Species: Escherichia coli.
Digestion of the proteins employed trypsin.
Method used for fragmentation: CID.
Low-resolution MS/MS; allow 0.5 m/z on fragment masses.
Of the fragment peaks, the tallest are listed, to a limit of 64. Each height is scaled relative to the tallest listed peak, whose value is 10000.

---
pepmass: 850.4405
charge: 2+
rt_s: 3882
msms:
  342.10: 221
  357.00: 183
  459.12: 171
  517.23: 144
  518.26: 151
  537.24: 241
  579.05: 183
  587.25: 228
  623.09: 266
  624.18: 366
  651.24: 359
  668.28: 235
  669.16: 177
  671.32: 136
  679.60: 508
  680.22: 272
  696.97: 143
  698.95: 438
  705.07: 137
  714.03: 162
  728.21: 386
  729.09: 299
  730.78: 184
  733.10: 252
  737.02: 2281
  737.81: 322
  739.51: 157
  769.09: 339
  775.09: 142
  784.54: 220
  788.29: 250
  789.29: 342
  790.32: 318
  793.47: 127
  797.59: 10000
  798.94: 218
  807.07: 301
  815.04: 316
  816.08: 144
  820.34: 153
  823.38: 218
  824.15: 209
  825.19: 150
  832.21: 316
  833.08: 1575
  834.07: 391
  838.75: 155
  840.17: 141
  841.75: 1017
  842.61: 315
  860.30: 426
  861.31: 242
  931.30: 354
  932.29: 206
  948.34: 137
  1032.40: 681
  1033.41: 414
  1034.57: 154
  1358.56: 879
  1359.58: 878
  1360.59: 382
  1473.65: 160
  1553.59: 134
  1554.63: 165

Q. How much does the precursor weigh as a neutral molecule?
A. Subtract 1.00728 from the m/z and multiply the result by 2: 1698.866 Da.

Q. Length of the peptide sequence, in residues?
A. A total of 15 residues.

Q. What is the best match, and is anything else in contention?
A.
  NINPTQTAAW(+15.99)QALQK (probable)

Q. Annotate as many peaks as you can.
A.
- b3, 342.10
- y4, 459.12
- y5, 587.25
- b6-NH3, 651.24
- b6, 668.28
- y13(2+), 737.02
- y6, 789.29
- b8-NH3, 823.38
- y7, 860.30
- y7 isotope, 861.31
- y8, 931.30
- y8 isotope, 932.29
- y9, 1032.40
- y9 isotope, 1033.41
- y12, 1358.56
- y12 isotope, 1359.58
- b14, 1553.59

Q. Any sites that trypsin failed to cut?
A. No.

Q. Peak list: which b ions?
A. b3, b6 and b14.

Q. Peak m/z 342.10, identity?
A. That peak, m/z 342.10, is b3: the first 3 residues (NIN), charge 1+.

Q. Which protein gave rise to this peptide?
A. Glucose-6-phosphate isomerase (pgi, P0A6T2), residues 3 to 17.